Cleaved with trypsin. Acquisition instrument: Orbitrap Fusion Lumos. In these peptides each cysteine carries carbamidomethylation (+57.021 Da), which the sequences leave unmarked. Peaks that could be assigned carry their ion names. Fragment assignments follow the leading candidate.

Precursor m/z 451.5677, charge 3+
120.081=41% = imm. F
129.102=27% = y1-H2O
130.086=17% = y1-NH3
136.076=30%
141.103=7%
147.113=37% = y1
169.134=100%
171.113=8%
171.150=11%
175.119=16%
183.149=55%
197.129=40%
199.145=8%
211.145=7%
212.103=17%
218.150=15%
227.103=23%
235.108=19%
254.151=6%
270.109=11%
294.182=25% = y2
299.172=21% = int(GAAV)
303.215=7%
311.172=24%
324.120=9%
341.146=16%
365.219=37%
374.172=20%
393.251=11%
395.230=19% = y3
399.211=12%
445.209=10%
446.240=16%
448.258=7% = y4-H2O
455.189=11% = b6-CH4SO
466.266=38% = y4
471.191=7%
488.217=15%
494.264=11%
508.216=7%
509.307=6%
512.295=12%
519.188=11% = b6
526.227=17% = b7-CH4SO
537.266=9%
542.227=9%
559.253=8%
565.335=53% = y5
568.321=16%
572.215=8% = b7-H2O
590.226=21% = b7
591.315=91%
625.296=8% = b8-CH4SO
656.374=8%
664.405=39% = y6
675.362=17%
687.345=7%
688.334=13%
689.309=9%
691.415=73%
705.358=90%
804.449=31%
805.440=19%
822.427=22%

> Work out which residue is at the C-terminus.
Residue: lysine (K).

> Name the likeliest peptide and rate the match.
GDM(+15.99)AGAAVVVATFK (99%)

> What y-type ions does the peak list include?
y1, y2, y3, y4, y5 and y6.

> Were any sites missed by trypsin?
No missed sites.